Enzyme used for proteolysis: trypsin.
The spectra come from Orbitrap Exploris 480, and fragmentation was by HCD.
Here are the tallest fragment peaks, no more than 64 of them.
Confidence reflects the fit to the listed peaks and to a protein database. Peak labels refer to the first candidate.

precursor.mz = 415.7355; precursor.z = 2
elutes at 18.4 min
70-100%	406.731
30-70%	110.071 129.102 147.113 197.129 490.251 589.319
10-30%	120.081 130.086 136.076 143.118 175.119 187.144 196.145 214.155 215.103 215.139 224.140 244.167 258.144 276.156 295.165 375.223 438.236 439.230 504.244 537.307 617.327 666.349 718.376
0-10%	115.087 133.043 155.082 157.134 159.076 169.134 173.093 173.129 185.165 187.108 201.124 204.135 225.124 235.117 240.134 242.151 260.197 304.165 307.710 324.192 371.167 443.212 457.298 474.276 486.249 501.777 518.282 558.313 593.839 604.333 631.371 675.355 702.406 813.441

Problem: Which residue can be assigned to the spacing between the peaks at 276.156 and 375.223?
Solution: Gap of 99.067 observed, consistent with residue mass 99.068 for valine (V).

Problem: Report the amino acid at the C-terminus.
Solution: It is lysine (K).

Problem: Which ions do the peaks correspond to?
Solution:
147.113	y1 +K
276.156	y2 +E
375.223	y3 +V
490.251	y4 +D
589.319	y5 +V
295.165	y5^2
702.406	y6 +L
242.151	b2 +QL
129.102	y1-18
130.086	y1-17
258.144	y2-18
224.140	b2-18
225.124	b2-17
324.192	b3-17
438.236	b4-18
537.307	b5-18
666.349	b6-18
214.155	a2
406.731	prec-18^2
187.108	VD-28 internal
215.103	VD internal
443.212	VDVE internal

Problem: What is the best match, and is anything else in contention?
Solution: {"QLVDVEK": "99%"}

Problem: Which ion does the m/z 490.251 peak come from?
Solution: m/z 490.251 is labelled y4, which refers to the last 4 residues (DVEK), charge 1+.